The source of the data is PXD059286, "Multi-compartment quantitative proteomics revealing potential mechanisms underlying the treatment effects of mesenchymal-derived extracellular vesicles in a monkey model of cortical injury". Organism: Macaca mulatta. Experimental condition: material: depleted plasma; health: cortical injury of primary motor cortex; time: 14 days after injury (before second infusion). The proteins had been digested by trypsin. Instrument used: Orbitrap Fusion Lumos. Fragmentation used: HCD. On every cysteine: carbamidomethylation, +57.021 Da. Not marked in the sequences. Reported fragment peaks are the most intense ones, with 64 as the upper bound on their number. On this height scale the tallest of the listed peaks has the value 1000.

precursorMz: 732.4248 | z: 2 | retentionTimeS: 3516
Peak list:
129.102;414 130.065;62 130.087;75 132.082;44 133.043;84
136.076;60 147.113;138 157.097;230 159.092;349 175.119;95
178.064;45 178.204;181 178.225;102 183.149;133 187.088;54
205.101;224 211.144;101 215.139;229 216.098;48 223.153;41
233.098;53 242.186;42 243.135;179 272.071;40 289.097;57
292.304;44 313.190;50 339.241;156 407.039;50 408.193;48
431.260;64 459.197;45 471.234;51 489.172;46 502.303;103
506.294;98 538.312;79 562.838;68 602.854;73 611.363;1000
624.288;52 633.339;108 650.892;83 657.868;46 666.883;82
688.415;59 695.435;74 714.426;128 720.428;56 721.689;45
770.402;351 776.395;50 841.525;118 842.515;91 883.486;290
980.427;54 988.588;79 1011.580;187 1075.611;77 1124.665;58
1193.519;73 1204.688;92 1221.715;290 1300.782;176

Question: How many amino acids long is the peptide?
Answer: 13 residues long.

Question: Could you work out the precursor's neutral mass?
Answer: Taking the proton mass 1.00728 off the m/z and then multiplying by 2 gives 1462.835 Da.

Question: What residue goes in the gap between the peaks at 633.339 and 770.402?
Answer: Taking the difference yields 137.063, in agreement with histidine (H), residue mass 137.059.

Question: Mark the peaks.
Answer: y1-H2O = 129.10 | y1-NH3 = 130.09 | y1 = 147.11 | internal PL-CO = 183.15 | internal PL = 211.14 | a2 = 215.14 | y2-H2O = 242.19 | b2 = 243.14 | internal PLK = 339.24 | y4 = 431.26 | y5 = 502.30 | y9++ = 506.29 | y10++ = 562.84 | y11-NH3++ = 602.85 | y11++ = 611.36 | y6 = 633.34 | y12-H2O++ = 666.88 | internal PLKLHM = 720.43 | y7 = 770.40 | y8 = 883.49 | y9 = 1011.58 | y10 = 1124.67 | y11-NH3 = 1204.69 | y11 = 1221.72

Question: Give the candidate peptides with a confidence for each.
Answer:
* LEPLKLHMAGNLK, near certain, 99%

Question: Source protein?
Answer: Apolipoprotein B-100 (APOB, F7CEU1), residues 1812 to 1824 (shared; other genes: 1).

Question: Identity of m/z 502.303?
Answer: The identity of the m/z 502.303 peak is y5: the last 5 residues (AGNLK), charge 1+.